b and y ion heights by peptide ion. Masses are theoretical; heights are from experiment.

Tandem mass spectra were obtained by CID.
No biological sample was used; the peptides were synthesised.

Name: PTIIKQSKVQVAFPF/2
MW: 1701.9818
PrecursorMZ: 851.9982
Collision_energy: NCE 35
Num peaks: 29
263.1390 10 y2
312.1918 3 b3
410.2074 8 y3
425.2758 5 b4
553.3708 3 b5
562.3453 1 b10^2+
580.3130 2 y5
611.8795 6 b11^2+
647.3981 8 b12^2+
681.4294 4 b6
696.4059 1 y12^2+
708.3715 3 y6
720.9323 100 b13^2+
752.9479 3 y13^2+
768.4614 8 b7
769.4587 20 b14^2+
803.4718 3 y14^2+
807.4399 2 y7
896.5564 4 b8
935.5349 2 y8
995.6248 8 b9
1022.5670 4 y9
1123.6833 6 b10
1150.6255 5 y10
1222.7518 10 b11
1278.7205 4 y11
1293.7889 16 b12
1391.8046 1 y12
1440.8573 31 b13

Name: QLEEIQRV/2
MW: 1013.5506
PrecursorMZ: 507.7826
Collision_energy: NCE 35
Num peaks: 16
242.1499 11 b2
258.1686 2 y4^2+
274.1874 57 y2
322.6899 4 y5^2+
371.1925 7 b3
387.2112 10 y6^2+
402.2459 100 y3
443.7533 6 y7^2+
449.2431 39 b7^2+
515.3300 54 y4
613.3192 4 b5
644.3726 34 y5
741.3777 4 b6
773.4152 36 y6
886.4993 1 y7
897.4789 2 b7

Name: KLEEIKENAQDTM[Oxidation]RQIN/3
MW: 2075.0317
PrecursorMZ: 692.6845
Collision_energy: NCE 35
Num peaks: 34
242.1863 7 b2
339.1736 1 y5^2+
371.2289 6 b3
374.2034 1 y3
447.2109 1 y7^2+
492.7717 6 b8^2+
500.2715 7 b4
511.2402 4 y8^2+
528.2902 8 b9^2+
530.3045 8 y4
592.3195 11 b10^2+
613.3555 28 b5
649.8329 68 b11^2+
668.3015 4 y11^2+
677.3399 14 y5
700.3568 4 b12^2+
732.3490 11 y12^2+
741.4505 6 b6
773.8745 6 b13^2+
778.3876 26 y6
788.8911 8 y13^2+
851.9250 22 b14^2+
853.4124 17 y14^2+
870.4931 4 b7
893.4146 19 y7
915.9543 31 b15^2+
917.9336 68 y15^2+
972.4964 19 b16^2+
974.4756 100 y16^2+
984.5360 4 b8
1021.4731 8 y8
1055.5731 4 b9
1092.5103 4 y9
1206.5531 1 y10

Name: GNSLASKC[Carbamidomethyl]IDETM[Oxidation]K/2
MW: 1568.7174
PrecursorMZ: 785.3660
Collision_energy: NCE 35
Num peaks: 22
294.1482 9 y2
329.6796 5 b7^2+
372.1878 1 b4
395.1959 37 y3
443.2249 3 b5
524.2385 70 y4
564.2572 1 y9^2+
588.2717 1 b11^2+
599.7758 5 y10^2+
639.2654 91 y5
658.3519 57 b7
699.8338 1 y12^2+
712.3132 4 b13^2+
752.3495 33 y6
756.8553 28 y13^2+
818.3825 14 b8
912.3801 100 y7
931.4666 42 b9
1046.4935 60 b10
1175.5361 30 b11
1276.5837 13 b12
1423.6191 12 b13

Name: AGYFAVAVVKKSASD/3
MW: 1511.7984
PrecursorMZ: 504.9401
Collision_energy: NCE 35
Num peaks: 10
292.1139 12 y3
417.2400 5 y8^2+
439.1976 6 b4
452.7585 4 y9^2+
537.8113 76 y11^2+
611.3455 97 y12^2+
635.3359 2 y6
692.8772 100 y13^2+
721.3879 57 y14^2+
734.4043 1 y7

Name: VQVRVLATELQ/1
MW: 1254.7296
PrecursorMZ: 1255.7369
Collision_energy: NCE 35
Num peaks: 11
483.3038 7 b4
582.3722 3 b5
674.3719 1 y6
695.4563 4 b6
766.4934 5 b7
867.5411 5 b8
929.5414 4 y8
996.5837 100 b9
1028.6099 6 y9
1109.6677 55 b10
1156.6685 2 y10

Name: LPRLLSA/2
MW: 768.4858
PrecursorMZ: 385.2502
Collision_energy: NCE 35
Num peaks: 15
177.0870 69 y2
211.1441 6 b2
240.6683 3 b4^2+
280.1818 6 y5^2+
290.1711 22 y3
297.2103 8 b5^2+
328.7081 53 y6^2+
340.7263 83 b6^2+
367.2452 75 b3
403.2551 50 y4
480.3293 6 b4
559.3562 19 y5
593.4133 100 b5
656.4090 42 y6
680.4454 33 b6

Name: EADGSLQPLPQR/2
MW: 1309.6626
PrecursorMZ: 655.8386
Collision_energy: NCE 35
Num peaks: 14
400.2303 53 y3
460.1674 2 b5
513.3143 2 y4
555.7988 12 y10^2+
573.2515 8 b6
610.3671 100 y5
701.3101 32 b7
738.4257 24 y6
851.5098 9 y7
911.4469 25 b9
938.5418 2 y8
995.5632 3 y9
1110.5902 1 y10
1136.5582 2 b11

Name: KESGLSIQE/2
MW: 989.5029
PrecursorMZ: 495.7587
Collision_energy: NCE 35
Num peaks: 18
148.0604 15 y1
201.6028 3 b4^2+
258.1448 32 b2
276.1190 41 y2
345.1768 5 b3
358.2029 8 b7^2+
389.2031 10 y3
402.1983 4 b4
422.2322 34 b8^2+
476.2351 67 y4
515.2824 100 b5
589.3192 2 y5
602.3144 24 b6
646.3406 4 y6
715.3985 76 b7
733.3727 8 y7
843.4570 82 b8
862.4153 1 y8

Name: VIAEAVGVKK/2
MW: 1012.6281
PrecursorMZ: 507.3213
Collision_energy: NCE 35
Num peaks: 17
213.1598 20 b2
275.2078 4 y2
284.1969 5 b3
374.2762 1 y3
401.2451 33 y8^2+
413.2395 3 b4
431.2976 13 y4
457.7871 25 y9^2+
484.2766 5 b5
530.3661 10 y5
583.3450 3 b6
601.4032 18 y6
640.3665 4 b7
730.4457 16 y7
739.4349 5 b8
801.4828 100 y8
914.5670 3 y9

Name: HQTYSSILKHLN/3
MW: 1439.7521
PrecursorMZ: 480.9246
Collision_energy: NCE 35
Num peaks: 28
246.1448 13 y2
265.6215 3 b4^2+
266.1248 13 b2
309.1375 4 b5^2+
312.6950 15 y5^2+
367.1725 8 b3
369.2371 7 y6^2+
383.2037 10 y3
409.1956 10 b7^2+
412.7531 7 y7^2+
456.2691 14 y8^2+
465.7376 37 b8^2+
511.2987 36 y4
529.7851 4 b9^2+
530.2358 9 b4
588.3246 44 y10^2+
598.3146 21 b10^2+
617.2678 8 b5
624.3828 66 y5
652.3539 44 y11^2+
654.8566 100 b11^2+
704.2998 28 b6
737.4669 10 y6
817.3839 15 b7
824.4988 3 y7
911.5309 3 y8
930.4680 3 b8
1058.5629 1 b9

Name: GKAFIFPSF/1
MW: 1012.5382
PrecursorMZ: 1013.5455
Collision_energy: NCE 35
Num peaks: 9
350.1711 8 y3
404.2292 4 b4
497.2395 15 y4
517.3133 16 b5
664.3817 100 b6
757.3920 2 y6
761.4344 8 b7
828.4291 2 y7
848.4665 12 b8

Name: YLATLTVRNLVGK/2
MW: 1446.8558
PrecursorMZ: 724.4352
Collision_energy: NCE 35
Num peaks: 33
204.1343 2 y2
277.1547 20 b2
303.2027 14 y3
343.7190 2 y6^2+
348.1918 10 b3
416.2867 6 y4
443.7771 2 y8^2+
449.2395 8 b4
459.7740 2 b8^2+
500.3191 9 y9^2+
516.7955 8 b9^2+
530.3297 12 y5
550.8430 38 y10^2+
562.3235 6 b5
573.3375 12 b10^2+
586.3615 68 y11^2+
622.8717 7 b11^2+
642.9036 22 y12^2+
651.3824 6 b12^2+
663.3712 4 b6
686.4308 41 y6
762.4396 2 b7
785.4992 32 y7
886.5469 100 y8
918.5407 18 b8
999.6309 45 y9
1032.5836 16 b9
1100.6786 35 y10
1145.6677 39 b10
1171.7157 44 y11
1244.7361 99 b11
1284.7998 3 y12
1301.7576 26 b12

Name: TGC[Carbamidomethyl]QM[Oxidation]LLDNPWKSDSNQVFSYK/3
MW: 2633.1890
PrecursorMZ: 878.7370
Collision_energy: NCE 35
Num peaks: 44
310.1761 3 y2
319.1071 3 b3
397.2082 11 y3
443.2269 2 y7^2+
447.1656 4 b4
486.7429 2 y8^2+
544.2766 18 y4
594.2010 4 b5
643.3450 19 y5
651.8199 22 y11^2+
707.2851 9 b6
730.8367 6 b12^2+
744.8595 11 y12^2+
771.4036 9 y6
774.3527 5 b13^2+
793.3859 69 y13^2+
820.3692 41 b7
831.8661 16 b14^2+
850.4073 100 y14^2+
885.4465 7 y7
907.9208 58 y15^2+
932.4036 4 b16^2+
935.3961 24 b8
964.4629 70 y16^2+
972.4785 27 y8
996.4329 11 b17^2+
1021.0049 64 y17^2+
1045.9672 6 b18^2+
1049.4391 15 b9
1087.5055 22 y9
1094.5226 59 y18^2+
1119.5013 9 b19^2+
1146.4918 3 b10
1158.5519 44 y19^2+
1163.0173 4 b20^2+
1174.5375 50 y10
1238.5673 12 y20^2+
1244.5491 6 b21^2+
1267.0780 2 y21^2+
1302.6324 10 y11
1332.5712 9 b11
1460.6661 1 b12
1488.7118 1 y12
1585.7645 2 y13